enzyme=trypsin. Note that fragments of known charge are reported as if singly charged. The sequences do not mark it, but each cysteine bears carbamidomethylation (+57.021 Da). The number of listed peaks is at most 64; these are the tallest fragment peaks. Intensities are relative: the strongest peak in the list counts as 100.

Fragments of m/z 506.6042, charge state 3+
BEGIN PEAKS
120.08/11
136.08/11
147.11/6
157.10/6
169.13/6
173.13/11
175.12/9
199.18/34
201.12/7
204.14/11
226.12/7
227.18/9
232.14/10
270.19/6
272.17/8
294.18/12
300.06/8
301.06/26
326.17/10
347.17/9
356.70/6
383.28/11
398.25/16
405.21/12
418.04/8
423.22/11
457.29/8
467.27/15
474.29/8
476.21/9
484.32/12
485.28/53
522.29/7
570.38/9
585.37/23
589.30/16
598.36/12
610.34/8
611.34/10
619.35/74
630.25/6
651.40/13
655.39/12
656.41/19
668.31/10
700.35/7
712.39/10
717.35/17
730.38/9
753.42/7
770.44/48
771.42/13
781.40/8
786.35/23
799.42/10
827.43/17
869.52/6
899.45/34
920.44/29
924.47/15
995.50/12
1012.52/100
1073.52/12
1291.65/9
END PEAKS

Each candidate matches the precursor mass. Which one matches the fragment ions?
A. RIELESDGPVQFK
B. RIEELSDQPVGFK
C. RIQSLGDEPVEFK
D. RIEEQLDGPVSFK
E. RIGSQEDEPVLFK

Selected: C, RIQSLGDEPVEFK. b and y ions that find a matching peak: 3 for A, 3 for B, 12 for C, 3 for D and 4 for E.

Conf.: confident, 99%
Peak identities:
mz,ion
120.08,F immonium
147.11,y1
270.19,b2
294.18,y2
326.17,internal EPV
398.25,b3
405.21,y3-H2O
423.22,y3
457.29,a4
467.27,b4-H2O
485.28,b4
522.29,y4
598.36,b5
619.35,y5
655.39,b6
730.38,y6-H2O
899.45,b8
920.44,y8